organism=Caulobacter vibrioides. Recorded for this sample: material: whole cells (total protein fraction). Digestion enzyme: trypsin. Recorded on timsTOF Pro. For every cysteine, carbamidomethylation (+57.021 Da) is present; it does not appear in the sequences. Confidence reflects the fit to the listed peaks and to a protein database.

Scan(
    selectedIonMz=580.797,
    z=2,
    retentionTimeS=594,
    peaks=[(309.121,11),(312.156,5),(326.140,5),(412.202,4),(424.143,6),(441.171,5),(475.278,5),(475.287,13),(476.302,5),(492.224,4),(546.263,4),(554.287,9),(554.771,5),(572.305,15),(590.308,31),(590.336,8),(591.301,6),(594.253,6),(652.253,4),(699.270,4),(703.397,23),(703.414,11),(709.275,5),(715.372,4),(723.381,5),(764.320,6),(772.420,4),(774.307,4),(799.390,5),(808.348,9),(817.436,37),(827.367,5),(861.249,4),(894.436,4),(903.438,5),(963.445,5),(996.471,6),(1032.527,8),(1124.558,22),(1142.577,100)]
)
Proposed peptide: QSQNLDGTLGK 0.99
Modifications: none
Bond coverage: 5 of 10
From protein: Glucose/Sorbosone dehydrogenase domain-containing protein (CC_1507, Q9A857)
Taxon: Caulobacter vibrioides
Precursor neutral mass: 1159.579 Da
Stretches of unproven order: S2-Q3, G7-K11
Fragment ions: 326.14 b3-H2O | 441.17 b4-NH3 | 475.29 y5 | 572.31 y6-H2O | 590.31 y6 | 703.40 y7 | 817.44 y8 | 996.47 b10-H2O | 1032.53 y10